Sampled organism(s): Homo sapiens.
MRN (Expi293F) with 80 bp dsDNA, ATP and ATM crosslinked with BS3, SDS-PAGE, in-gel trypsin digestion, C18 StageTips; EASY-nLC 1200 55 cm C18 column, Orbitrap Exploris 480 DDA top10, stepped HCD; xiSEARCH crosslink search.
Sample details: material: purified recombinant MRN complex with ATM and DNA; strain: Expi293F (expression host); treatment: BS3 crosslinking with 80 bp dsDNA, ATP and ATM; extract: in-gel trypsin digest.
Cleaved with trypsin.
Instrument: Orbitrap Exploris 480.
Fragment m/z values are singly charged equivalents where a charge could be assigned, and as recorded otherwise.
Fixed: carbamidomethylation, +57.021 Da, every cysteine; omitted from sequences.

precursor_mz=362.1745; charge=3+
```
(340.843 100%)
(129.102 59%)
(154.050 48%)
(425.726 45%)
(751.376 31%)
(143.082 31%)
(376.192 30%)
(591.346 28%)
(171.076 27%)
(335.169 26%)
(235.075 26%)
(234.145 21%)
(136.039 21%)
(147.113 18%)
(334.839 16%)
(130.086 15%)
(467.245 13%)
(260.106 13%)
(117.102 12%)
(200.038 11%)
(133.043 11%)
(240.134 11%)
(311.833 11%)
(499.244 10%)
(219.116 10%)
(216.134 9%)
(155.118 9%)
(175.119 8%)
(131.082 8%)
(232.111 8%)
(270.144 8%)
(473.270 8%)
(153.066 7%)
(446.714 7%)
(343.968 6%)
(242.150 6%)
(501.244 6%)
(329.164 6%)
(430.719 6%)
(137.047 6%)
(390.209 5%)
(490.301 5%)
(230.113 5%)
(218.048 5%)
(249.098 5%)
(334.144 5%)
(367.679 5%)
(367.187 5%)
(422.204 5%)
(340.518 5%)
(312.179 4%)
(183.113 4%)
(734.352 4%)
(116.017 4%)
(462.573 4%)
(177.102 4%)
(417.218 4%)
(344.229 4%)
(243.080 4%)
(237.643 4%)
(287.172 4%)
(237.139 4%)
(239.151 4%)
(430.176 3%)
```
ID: SM[Oxidation]VCTQKSK
Reliability: firm
Modifications: oxidation on M2
Elemental formula: C42H77N13O16S2
Calculated mass: 1083.5053 Da
Precursor error: -3.3 ppm
Bonds covered: 7 of 8
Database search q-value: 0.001
Source protein: DNA repair protein RAD50 (RAD50, Q92878)
Protein's organism: Homo sapiens
Measured neutral mass: 1083.502 Da
Identified fragments: 129.102 (y(1)-H2O); 130.086 (y(1)-NH3); 133.043 (imm. C(cam)); 147.113 (y(1)); 171.076 (b(2)-CH4SO); 216.134 (y(2)-H2O); 234.145 (y(2)); 235.075 (b(2)); 237.139 (y(4)-NH3²⁺); 270.144 (b(3)-CH4SO); 287.172 (y(5)-H2O²⁺); 334.144 (b(3)); 340.843 (parent-CH4SO³⁺); 344.229 (y(3)-H2O); 367.187 (y(6)-H2O²⁺); 367.679 (y(6)-NH3²⁺); 376.192 (y(6)²⁺); 417.218 (y(7)-NH3²⁺); 425.726 (y(7)²⁺); 430.176 (b(4)-CH4SO); 467.245 (y(8)-CH4SO²⁺); 473.270 (y(4)-NH3); 490.301 (y(4)); 499.244 (y(8)²⁺); 591.346 (y(5)); 734.352 (y(6)-NH3); 751.376 (y(6))